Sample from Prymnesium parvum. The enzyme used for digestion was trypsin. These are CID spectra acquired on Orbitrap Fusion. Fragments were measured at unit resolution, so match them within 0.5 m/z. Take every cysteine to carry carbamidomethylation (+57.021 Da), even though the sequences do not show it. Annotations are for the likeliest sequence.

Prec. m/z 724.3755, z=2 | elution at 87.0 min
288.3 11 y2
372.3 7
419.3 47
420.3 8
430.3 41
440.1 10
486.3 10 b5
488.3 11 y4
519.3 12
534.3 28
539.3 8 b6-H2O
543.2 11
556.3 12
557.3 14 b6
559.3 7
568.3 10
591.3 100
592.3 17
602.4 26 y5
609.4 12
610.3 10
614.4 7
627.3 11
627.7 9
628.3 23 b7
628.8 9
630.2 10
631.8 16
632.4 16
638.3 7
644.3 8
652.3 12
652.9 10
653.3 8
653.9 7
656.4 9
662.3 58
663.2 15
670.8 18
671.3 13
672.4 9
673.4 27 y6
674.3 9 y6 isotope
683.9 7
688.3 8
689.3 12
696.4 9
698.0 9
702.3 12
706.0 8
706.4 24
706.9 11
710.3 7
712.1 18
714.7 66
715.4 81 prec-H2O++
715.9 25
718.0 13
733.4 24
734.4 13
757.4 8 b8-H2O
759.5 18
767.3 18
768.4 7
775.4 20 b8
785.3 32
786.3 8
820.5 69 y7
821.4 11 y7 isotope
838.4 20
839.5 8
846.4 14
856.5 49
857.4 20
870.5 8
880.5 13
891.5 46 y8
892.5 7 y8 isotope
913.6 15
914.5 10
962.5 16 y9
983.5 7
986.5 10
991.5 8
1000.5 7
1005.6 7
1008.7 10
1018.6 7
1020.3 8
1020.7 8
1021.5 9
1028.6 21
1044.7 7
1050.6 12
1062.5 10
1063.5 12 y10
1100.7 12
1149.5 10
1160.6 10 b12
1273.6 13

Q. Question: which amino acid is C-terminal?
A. R = arginine.

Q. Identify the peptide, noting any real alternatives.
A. AAELTAAFANAELR (prob. 99%)

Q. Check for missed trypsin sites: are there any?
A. No site was missed.

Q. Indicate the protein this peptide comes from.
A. Aminoglycoside phosphotransferase domain-containing protein (AB1Y20_007910, A0AB34IVL6), residues 173 to 186.

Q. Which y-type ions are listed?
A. y2, y4, y5, y6, y7, y8, y9 and y10.

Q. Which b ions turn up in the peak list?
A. b5, b6, b7, b8 and b12.